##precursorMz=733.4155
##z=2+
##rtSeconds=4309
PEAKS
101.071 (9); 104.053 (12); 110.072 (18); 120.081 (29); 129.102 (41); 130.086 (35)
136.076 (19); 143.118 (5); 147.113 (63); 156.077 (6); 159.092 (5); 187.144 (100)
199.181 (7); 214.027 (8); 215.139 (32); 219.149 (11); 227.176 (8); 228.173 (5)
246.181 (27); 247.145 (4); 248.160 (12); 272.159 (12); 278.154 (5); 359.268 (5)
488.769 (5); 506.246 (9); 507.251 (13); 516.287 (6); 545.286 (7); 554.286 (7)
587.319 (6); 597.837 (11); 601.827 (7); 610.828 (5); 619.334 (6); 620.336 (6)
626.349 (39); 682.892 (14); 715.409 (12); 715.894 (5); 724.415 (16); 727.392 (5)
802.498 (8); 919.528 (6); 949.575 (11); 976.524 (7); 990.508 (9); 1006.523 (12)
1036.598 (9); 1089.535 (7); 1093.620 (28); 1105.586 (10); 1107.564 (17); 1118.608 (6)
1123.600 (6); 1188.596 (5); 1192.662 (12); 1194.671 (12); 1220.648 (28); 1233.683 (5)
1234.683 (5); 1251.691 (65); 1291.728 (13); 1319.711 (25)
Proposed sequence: TLGTGSFGRVMLVK 99%
Mods: none | Theoretical neutral mass: 1464.8123 Da | Mass error: +2.8 ppm | Bond coverage: 11 of 13 | Neutral mass: 1464.816 Da | Residues the ladder does not order: G8-V10
Labelled peaks: 104.053 imm(M) | 120.081 imm(F) | 129.102 y1-H2O | 130.086 y1-NH3 | 147.113 y1 | 187.144 a2 | 215.139 b2 | 228.173 y2-H2O | 246.181 y2 | 272.159 b3 | 359.268 y3 | 488.769 b10++ | 545.286 b11-H2O++ | 554.286 b11++ | 597.837 y11++ | 601.827 b12-H2O++ | 610.828 b12++ | 626.349 y12++ | 682.892 y13++ | 724.415 p-H2O++ | 802.498 y7 | 949.575 y8 | 976.524 b10 | 1036.598 y9 | 1093.620 y10 | 1107.564 b11 | 1194.671 y11 | 1220.648 b12 | 1233.683 y12-H2O | 1234.683 y12-H2O 13C | 1251.691 y12 | 1291.728 a13 | 1319.711 b13

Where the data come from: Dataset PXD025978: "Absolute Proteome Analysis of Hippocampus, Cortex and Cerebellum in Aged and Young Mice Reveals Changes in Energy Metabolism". Derived from Mus musculus. The sample: strain: C57BL/10J; extract: SDS lysate, MED FASP LysC and trypsin digest. The enzyme used for digestion was trypsin. Acquisition: HCD on Q Exactive HF.